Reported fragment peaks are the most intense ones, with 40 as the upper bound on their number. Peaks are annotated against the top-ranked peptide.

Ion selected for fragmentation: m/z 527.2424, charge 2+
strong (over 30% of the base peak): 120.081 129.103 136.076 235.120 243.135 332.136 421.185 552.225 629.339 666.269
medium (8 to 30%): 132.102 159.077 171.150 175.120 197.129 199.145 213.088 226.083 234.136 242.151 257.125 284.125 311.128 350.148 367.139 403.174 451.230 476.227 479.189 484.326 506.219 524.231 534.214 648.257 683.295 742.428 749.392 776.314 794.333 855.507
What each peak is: 132.102: y1, 235.120: b2, 350.148: b3, 421.185: b4, 552.225: b5, 666.269: b6, 794.333: b7, 242.151: y2-18, 243.135: y2-17, 332.136: b3-18, 403.174: b4-18, 534.214: b5-18, 648.257: b6-18, 776.314: b7-18, 524.231: a5, 213.088: int. PD, 257.125: int. QQ, 284.125: int. PDA
Peptide matches:
  HPDAMNQQL 0.99
Theoretical neutral mass: 1052.4709 Da
Intensity explained: 57%
Protein's organism: Homo sapiens
Residues the ladder does not order: H1-P2

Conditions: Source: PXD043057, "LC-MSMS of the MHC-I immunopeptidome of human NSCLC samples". Origin (species): Homo sapiens. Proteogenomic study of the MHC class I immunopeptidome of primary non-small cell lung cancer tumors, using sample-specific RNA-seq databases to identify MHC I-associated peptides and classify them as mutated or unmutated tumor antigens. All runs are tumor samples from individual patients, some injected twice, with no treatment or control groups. The sample: material: lung tumor tissue; clinical group: non-small cell lung carcinoma; extract: MHC class I immunoprecipitation (W6/32), eluted peptides. No protease was added before measurement. The data come from orbitrap.